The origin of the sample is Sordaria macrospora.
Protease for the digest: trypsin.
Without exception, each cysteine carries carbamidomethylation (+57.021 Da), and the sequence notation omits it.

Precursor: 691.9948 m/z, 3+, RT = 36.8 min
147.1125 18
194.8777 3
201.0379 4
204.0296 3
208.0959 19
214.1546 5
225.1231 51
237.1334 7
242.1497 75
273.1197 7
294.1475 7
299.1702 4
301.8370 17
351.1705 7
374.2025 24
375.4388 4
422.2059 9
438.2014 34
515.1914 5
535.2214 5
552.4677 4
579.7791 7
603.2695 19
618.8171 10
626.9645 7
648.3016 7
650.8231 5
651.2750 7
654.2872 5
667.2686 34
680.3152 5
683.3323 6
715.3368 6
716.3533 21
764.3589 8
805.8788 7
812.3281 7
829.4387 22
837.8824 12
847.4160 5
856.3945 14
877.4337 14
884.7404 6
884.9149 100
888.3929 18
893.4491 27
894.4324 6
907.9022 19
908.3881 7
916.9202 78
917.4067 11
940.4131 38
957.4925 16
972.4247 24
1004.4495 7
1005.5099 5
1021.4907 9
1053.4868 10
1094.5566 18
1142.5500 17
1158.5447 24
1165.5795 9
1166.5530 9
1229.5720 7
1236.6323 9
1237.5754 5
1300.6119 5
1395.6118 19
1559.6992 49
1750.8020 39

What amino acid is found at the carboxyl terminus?
K, that is, lysine.

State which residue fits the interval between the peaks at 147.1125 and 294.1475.
The two peaks differ by 147.0350; this matches methionine (M) with oxidation, residue mass 147.0354.

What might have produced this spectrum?
LQGTNMEAAHQLINDSGM[Oxidation]K [0.99]

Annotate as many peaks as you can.
884.91 y17-CH4SO++; 916.92 y17++; 242.15 b2; 225.12 b2-NH3; 667.27 y6; 438.20 y4; 893.45 y8; 972.42 y18-NH3++; 374.20 y4-CH4SO; 1158.54 y10; 829.44 y8-CH4SO; 716.35 y7-CH4SO; 603.27 y6-CH4SO; 907.90 y17-H2O++; 147.11 y1; 1094.56 y10-CH4SO; 888.39 y16++; 957.49 y9-CH4SO; 837.88 y15++; 1053.49 b10; 618.82 y12-CH4SO++; 1236.63 y12-CH4SO; 1021.49 y9; 273.12 GTN internal; 805.88 y15-CH4SO++; 351.17 y3; 1229.57 y11; 294.15 y2; 579.78 y10++; 908.39 y17-NH3++; 715.34 y13++; 1300.61 y12; 650.82 y12++; 214.15 a2; 535.22 y5-H2O; 299.17 b3